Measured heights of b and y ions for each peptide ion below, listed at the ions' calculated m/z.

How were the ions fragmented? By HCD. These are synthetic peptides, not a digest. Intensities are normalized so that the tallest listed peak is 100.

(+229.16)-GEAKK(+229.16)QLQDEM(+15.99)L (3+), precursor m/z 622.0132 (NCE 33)
132.102   7% "y1"
279.137   37% "y2"
408.180   2% "y3"
486.816   25% "b5++"
523.207   3% "y4"
550.845   57% "b6++"
607.387   73% "b7++"
615.366   10% "b4"
651.265   3% "y5"
671.416   78% "b8++"
728.930   87% "b9++"
793.451   100% "b10++"
866.969   27% "b11++"

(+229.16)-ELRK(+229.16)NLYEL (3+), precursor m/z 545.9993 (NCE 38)
132.102   39% "y1"
261.145   8% "y2"
314.703   17% "b3++"
359.213   72% "b1"
424.208   3% "y3"
472.297   25% "b2"
550.353   11% "b5++"
582.851   31% "y7++"
606.895   14% "b6++"
628.398   6% "b3"
639.393   100% "y8++"
688.427   14% "b7++"
752.948   8% "b8++"

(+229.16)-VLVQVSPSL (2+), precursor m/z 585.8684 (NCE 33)
132.102   1% "y1"
219.134   16% "y2"
316.187   100% "y3"
329.239   9% "b1"
403.219   16% "y4"
442.323   18% "b2"
541.391   35% "b3"
669.450   63% "b4"
768.518   47% "b5"
855.550   83% "b6"
1039.635   1% "b8"

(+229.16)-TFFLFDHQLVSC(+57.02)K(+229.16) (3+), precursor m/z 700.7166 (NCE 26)
312.173   1% "y3++"
376.276   9% "y1"
478.286   1% "b2"
482.278   6% "y6++"
536.306   14% "y2"
550.808   19% "y7++"
569.300   26% "b7++"
608.321   3% "y8++"
623.338   66% "y3"
625.355   5% "b3"
633.329   100% "b8++"
681.856   3% "y9++"
689.871   83% "b9++"
722.407   52% "y4"
738.439   5% "b4"
739.406   52% "b10++"
782.922   11% "b11++"
835.491   45% "y5"
862.937   3% "b12++"
885.507   3% "b5"
963.549   13% "y6"
1000.534   24% "b6"
1137.593   9% "b7"
1215.635   1% "y8"

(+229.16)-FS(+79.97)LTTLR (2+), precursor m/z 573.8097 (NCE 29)
175.119   100% "y1"
288.203   25% "y2"
377.239   20% "b1"
389.251   23% "y3"
490.298   20% "y4"
544.237   17% "b2"
603.382   43% "y5"
657.321   2% "b3"
758.369   2% "b4"
770.381   2% "y6"
972.500   2% "b6"

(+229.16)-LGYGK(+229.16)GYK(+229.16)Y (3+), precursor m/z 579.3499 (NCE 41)
182.081   14% "y1"
343.254   77% "b1"
400.276   64% "b2"
489.313   13% "b5++"
517.824   11% "b6++"
539.339   63% "y2"
558.845   10% "y5++"
563.339   41% "b3"
587.355   35% "y6++"
599.355   20% "b7++"
620.361   33% "b4"
668.887   21% "y7++"
697.398   87% "y8++"
702.402   33% "y3"
759.424   100% "y4"
1173.703   13% "y6"
1393.788   7% "y8"

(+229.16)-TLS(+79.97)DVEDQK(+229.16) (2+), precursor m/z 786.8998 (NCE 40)
331.218   71% "b1"
376.276   64% "y1"
444.302   27% "b2"
504.334   100% "y2"
619.361   22% "y3"
748.404   14% "y4"
847.472   23% "y5"
962.499   5% "y6"

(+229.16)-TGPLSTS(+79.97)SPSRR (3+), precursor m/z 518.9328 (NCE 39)
166.114   2% "y2++"
175.119   41% "y1"
258.156   11% "y4++"
301.672   12% "y5++"
331.220   9% "y2"
388.239   100% "b2"
418.252   3% "y3"
485.292   5% "b3"
515.305   10% "y4"
598.376   36% "b4"
602.337   2% "y5"
685.408   16% "b5"

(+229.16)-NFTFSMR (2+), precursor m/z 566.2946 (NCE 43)
175.119   100% "y1"
306.159   10% "y2"
344.213   37% "b1"
393.191   7% "y3"
491.282   35% "b2"
540.260   10% "y4"
592.329   50% "b3"
641.308   7% "y5"
739.398   22% "b4"
788.376   10% "y6"
826.430   19% "b5"
957.470   8% "b6"

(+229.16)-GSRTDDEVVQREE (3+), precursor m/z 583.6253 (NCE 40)
148.060   10% "y1"
265.666   4% "b3++"
287.192   3% "b1"
316.190   4% "b4++"
373.703   71% "b5++"
431.217   100% "b6++"
433.204   11% "y3"
495.738   77% "b7++"
545.272   42% "b8++"
561.263   23% "y4"
594.807   28% "b9++"
658.836   16% "b10++"
660.331   38% "y5"
731.842   10% "y12++"
746.399   4% "b5"
759.400   43% "y6"
888.442   37% "y7"
990.469   5% "b7"
1003.469   21% "y8"
1089.537   4% "b8"

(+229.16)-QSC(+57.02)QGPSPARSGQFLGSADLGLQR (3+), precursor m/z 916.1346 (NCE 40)
120.081   8% "imm(F)"
175.119   38% "y1"
303.178   6% "y2"
358.229   24% "b1"
416.262   2% "y3"
445.261   11% "b2"
473.283   6% "y4"
586.367   100% "y5"
605.291   11% "b3"
649.827   4% "b10++"
701.394   7% "y6"
721.854   3% "b12++"
733.350   16% "b4"
785.883   16% "b13++"
790.372   21% "b5"
859.418   18% "b14++"
886.974   5% "y17++"
916.485   71% "y9"
944.470   8% "b16++"
974.456   19% "b7"
979.016   6% "y19++"
987.986   4% "b17++"
1007.527   7% "y20++"
1023.505   4% "b18++"
1029.569   11% "y10"
1071.556   3% "y21++"
1081.018   33% "b19++"
1137.560   3% "b20++"
1142.546   5% "b9"
1151.572   6% "y22++"
1166.071   7% "b21++"
1176.637   9% "y11"
1195.088   9% "y23++"
1304.696   4% "y12"
1361.717   7% "y13"
1448.749   9% "y14"

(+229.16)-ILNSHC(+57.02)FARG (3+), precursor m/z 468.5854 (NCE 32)
303.178   6% "y3"
343.254   16% "b1"
374.171   15% "y6++"
397.740   6% "b5++"
417.687   4% "y7++"
450.246   35% "y4"
456.338   20% "b2"
477.755   5% "b6++"
531.251   4% "y9++"
570.381   42% "b3"
586.808   2% "b8++"
610.277   100% "y5"
657.413   47% "b4"
747.336   14% "y6"
794.472   4% "b5"
834.368   5% "y7"
948.410   3% "y8"
1061.495   4% "y9"